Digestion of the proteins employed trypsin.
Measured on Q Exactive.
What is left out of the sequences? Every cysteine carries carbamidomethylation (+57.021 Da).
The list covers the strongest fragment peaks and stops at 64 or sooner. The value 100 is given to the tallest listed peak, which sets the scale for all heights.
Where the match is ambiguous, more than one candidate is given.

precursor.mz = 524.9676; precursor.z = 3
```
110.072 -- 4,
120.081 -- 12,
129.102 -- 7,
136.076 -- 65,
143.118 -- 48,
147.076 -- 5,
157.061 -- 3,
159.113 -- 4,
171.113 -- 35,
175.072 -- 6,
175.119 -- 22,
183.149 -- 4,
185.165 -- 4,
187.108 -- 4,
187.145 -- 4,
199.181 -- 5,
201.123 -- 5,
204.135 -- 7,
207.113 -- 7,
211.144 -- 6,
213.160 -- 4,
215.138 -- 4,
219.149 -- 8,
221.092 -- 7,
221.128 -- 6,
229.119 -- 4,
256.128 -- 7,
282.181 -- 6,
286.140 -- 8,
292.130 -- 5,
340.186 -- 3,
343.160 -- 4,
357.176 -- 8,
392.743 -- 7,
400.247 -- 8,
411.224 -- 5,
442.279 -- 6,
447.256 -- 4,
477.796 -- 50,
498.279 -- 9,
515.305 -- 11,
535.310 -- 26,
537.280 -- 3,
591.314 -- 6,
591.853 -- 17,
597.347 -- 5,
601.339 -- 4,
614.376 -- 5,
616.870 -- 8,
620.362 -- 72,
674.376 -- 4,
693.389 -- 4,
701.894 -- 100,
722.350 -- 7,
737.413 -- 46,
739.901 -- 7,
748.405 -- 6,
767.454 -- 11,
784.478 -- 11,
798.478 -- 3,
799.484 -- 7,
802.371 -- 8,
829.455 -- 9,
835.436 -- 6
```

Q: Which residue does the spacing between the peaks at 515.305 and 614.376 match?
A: Observed difference: 99.071. Matching residue: valine (V). Residue mass: 99.068.

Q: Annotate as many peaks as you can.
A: 175.119 = y1 | 515.305 = y4 | 614.376 = y5 | 784.478 = y7 | 392.743 = y7(2+) | 442.279 = y8(2+) | 477.796 = y9(2+) | 535.310 = y10(2+) | 591.853 = y11(2+) | 620.362 = y12(2+) | 701.894 = y13(2+) | 737.413 = y14(2+) | 171.113 = b2 | 498.279 = y4-17 | 597.347 = y5-17 | 767.454 = y7-17 | 143.118 = a2 | 185.165 = int(IV-28) | 201.123 = int(LD-28) | 213.160 = int(IV) | 221.092 = int(YG) | 229.119 = int(LD) | 286.140 = int(GLD) | 292.130 = int(AYG) | 343.160 = int(DAVG) | 357.176 = int(GLDA) | 136.076 = imm Y

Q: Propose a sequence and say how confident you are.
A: VAYGLDAVGIVPSRR [99%]